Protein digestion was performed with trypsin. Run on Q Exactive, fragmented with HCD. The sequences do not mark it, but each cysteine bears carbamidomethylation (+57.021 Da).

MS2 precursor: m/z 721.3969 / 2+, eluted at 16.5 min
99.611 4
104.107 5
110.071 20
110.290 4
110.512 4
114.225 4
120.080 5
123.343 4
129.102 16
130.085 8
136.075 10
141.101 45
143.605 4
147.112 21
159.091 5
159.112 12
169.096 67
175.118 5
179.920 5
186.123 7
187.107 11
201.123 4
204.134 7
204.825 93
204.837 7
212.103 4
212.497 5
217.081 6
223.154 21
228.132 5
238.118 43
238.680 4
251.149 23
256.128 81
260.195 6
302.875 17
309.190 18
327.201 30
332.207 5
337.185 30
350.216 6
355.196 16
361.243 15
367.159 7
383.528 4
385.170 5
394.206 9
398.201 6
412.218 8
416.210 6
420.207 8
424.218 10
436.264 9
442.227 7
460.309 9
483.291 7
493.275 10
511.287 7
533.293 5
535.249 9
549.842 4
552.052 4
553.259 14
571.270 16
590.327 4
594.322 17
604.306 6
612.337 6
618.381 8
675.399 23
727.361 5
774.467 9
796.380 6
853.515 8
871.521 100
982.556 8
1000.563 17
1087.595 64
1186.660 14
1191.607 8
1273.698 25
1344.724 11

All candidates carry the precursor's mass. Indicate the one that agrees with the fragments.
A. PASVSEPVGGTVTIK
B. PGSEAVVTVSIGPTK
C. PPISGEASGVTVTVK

A: PASVSEPVGGTVTIK.

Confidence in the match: 0.99
Identified fragments: 871.521 = y9 | 256.128 = b3 | 169.096 = b2 | 1087.595 = y11 | 141.101 = a2 | 238.118 = b3-18 | 327.201 = a4 | 337.185 = b4-18 | 1273.698 = y13 | 675.399 = y7 | 147.112 = y1 | 1000.563 = y10 | 355.196 = b4 | 129.102 = y1-18 | 571.270 = b6 | 361.243 = y3 | 553.259 = b6-18 | 1186.660 = y12 | 159.112 = internal-SV-28 | 1344.724 = y14 | 187.107 = internal-SV | 424.218 = b5-18 | 460.309 = y4 | 436.264 = y9^2+ | 774.467 = y8 | 618.381 = y6 | 412.218 = internal-PVGGT | 130.085 = y1-17 | 982.556 = y10-18 | 853.515 = y9-18 | 511.287 = internal-PVGGTV | 442.227 = b5 | 260.195 = y2 | 217.081 = internal-SE | 228.132 = a3 | 201.123 = internal-TV